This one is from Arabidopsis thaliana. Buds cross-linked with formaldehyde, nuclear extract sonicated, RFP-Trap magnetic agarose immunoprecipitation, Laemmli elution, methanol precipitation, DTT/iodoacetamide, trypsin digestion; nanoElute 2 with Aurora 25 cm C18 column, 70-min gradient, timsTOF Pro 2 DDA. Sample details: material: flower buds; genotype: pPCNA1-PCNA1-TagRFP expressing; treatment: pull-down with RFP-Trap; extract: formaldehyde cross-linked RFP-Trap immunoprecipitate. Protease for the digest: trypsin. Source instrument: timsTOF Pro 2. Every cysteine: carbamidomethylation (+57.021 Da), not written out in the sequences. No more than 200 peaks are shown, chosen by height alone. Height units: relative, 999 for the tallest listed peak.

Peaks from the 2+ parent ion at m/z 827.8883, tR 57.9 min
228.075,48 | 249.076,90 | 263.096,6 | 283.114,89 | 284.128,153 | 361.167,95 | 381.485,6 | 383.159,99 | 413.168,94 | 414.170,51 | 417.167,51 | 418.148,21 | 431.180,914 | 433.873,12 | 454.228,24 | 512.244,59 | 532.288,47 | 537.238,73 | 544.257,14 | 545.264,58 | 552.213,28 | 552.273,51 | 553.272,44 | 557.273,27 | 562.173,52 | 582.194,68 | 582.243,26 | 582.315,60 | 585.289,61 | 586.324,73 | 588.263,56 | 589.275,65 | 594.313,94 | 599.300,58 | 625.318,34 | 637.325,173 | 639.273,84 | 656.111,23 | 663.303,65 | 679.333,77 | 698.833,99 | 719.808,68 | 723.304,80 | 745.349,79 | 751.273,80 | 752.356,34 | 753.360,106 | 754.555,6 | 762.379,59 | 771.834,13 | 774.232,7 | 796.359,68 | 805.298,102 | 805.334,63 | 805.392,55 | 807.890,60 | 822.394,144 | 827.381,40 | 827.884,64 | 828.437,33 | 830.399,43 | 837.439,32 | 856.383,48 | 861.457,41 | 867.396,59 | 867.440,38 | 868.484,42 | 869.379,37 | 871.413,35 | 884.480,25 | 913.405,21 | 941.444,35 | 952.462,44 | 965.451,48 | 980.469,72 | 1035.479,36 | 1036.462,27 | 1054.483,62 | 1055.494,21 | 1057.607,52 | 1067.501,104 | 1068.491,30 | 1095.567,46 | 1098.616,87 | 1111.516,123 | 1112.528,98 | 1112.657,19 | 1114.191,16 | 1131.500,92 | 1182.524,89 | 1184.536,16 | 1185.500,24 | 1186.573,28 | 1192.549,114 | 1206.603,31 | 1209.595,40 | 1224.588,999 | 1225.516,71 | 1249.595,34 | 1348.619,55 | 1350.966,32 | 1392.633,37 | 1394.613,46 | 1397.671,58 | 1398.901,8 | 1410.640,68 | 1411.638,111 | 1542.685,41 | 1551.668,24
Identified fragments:
413.168 → y4-H2O
414.170 → y4-H2O isotope
431.180 → y4
544.257 → y5
588.263 → b5
745.349 → b14-H2O 2+
827.884 → parent 2+
980.469 → y9
1036.462 → b9-H2O
1054.483 → b9
1055.494 → b9 isotope
1067.501 → y10
1111.516 → b10
1112.528 → b10 isotope
1182.524 → y11
1206.603 → b11-H2O
1224.588 → b11
1392.633 → y13-H2O
1410.640 → y13
1411.638 → y13 isotope
Peptide call: LMDIDSEHLGIPDAE
How sure: 99%
PTMs: none
Elemental formula: C70H111N17O27S
Mass error: +3.9 ppm
Explained intensity: 40%
Backbone bonds with an ion: 7 of 14
Termini: one end was not made by the enzyme